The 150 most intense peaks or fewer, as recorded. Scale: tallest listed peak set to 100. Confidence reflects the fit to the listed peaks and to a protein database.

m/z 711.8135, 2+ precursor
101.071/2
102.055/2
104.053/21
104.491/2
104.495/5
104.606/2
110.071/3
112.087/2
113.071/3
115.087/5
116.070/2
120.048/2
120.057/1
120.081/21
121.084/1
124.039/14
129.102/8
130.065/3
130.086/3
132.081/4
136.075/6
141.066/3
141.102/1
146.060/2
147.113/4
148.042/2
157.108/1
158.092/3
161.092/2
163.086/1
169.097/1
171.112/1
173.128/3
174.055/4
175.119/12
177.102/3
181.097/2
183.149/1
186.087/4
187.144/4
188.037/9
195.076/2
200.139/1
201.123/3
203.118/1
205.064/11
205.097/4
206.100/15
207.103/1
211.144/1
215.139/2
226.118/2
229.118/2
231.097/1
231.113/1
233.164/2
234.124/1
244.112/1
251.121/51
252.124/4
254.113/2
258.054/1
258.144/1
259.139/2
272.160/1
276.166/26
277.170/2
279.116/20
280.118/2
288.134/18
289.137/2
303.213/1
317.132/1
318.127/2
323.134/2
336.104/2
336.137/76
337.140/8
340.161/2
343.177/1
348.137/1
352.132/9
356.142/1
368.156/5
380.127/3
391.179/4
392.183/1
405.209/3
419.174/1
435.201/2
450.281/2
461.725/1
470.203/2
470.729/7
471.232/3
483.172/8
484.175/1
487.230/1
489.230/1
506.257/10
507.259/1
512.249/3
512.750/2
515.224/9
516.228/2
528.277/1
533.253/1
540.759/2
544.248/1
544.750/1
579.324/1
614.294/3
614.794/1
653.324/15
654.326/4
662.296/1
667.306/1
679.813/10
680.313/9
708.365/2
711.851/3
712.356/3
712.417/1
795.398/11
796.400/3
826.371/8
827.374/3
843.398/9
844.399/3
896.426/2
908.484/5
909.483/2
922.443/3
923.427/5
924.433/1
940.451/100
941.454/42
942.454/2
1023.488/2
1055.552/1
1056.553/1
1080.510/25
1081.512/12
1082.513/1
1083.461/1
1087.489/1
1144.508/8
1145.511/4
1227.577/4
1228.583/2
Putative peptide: MFGM(ox)PW(kyn)FTETR
Assignment confidence: very likely
Other possibilities: n/a
Modifications: oxidation on M4 and oxidation to kynurenine on W6; Intensity explained: 73%; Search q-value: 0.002; Protein match: Extracellular solute-binding protein family 1 (Cthe_1020, A3DE73); Position in protein: 155-165; Species: Acetivibrio thermocellus; Neutral mass: 1421.612 Da; Order not fixed by the main ion series: M1-F2
Annotation: 175.12: y(1), 276.17: y(2), 405.21: y(3), 506.26: y(4), 653.32: y(5), 843.40: y(6), 940.45: y(7), 470.73: y(7) 2+, 1087.49: y(8), 544.25: y(8) 2+, 1144.51: y(9), 279.12: b(2), 336.14: b(3), 483.17: b(4), 157.11: y(1)-H2O, 158.09: y(1)-NH3, 259.14: y(2)-NH3, 489.23: y(4)-NH3, 826.37: y(6)-NH3, 922.44: y(7)-H2O, 923.43: y(7)-NH3, 461.73: y(7)-H2O 2+, 1023.49: y(8)-CH4SO, 512.25: y(8)-CH4SO 2+, 1080.51: y(9)-CH4SO, 1227.58: y(10)-CH4SO, 318.13: b(3)-H2O, 419.17: b(4)-CH4SO, 516.23: b(5)-CH4SO, 1083.46: b(9)-CH4SO, 251.12: a(2), 679.81: parent-CH4SO 2+, 177.10: internal-FG-CO, 205.06: internal-GM(ox), 205.10: internal-FG, 231.10: internal-TE, 288.13: internal-PW(kyn), 352.13: internal-FGM(ox), 435.20: internal-PW(kyn)F, 102.06: Imm-E, 104.05: Imm-M, 112.09: Imm-R-NH3, 120.08: Imm-F, 121.08: Imm-F isotope, 252.12: a(2) isotope, 277.17: y(2) isotope, 280.12: b(2) isotope, 289.14: internal-PW(kyn) isotope, 337.14: b(3) isotope, 471.23: y(7) 2+ isotope, 484.18: b(4) isotope, 507.26: y(4) isotope, 512.75: y(8)-CH4SO 2+ isotope, 544.75: y(8) 2+ isotope, 654.33: y(5) isotope, 680.31: parent-CH4SO 2+ isotope, 827.37: y(6)-NH3 isotope, 844.40: y(6) isotope, 924.43: y(7)-NH3 isotope, 941.45: y(7) isotope, 942.45: y(7) 2nd isotope, 1081.51: y(9)-CH4SO isotope, 1082.51: y(9)-CH4SO 2nd isotope, 1145.51: y(9) isotope, 1228.58: y(10)-CH4SO isotope

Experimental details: Conditions of this sample: organism: SEM1b microbial consortium (Ruminiclostridium thermocellum, Coprothermobacter proteolyticus, Methanothermobacter thermautotrophicus and others); material: cells from culture; medium: spruce cellulose medium; time: 13 h. Protease used: trypsin. Run on Q Exactive, fragmented with HCD.